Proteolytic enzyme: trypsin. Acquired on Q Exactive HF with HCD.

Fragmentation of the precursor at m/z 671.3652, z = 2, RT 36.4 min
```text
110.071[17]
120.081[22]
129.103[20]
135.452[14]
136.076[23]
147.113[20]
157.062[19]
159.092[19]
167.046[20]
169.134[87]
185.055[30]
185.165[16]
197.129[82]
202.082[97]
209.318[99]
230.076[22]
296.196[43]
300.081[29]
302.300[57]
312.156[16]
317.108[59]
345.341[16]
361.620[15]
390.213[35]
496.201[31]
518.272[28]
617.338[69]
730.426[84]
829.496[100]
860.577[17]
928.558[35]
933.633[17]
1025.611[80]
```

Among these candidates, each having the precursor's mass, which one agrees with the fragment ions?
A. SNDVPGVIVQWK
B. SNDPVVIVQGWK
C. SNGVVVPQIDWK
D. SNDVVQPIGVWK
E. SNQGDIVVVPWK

B, peptide SNDPVVIVQGWK. How many b and y ions does each candidate match? 5 for A, 10 for B, 2 for C, 4 for D and 2 for E.

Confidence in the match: secure
Matched peaks:
129.103,y1-H2O+
147.113,y1+
159.092,imm. W
169.134,internal PV-CO
185.055,b2-NH3+
197.129,internal PV
202.082,b2+
230.076,internal ND
296.196,internal PVV
300.081,b3-NH3+
312.156,internal DPV
317.108,b3+
390.213,y3+
496.201,b5-NH3+
518.272,y4+
617.338,y5+
730.426,y6+
829.496,y7+
928.558,y8+
1025.611,y9+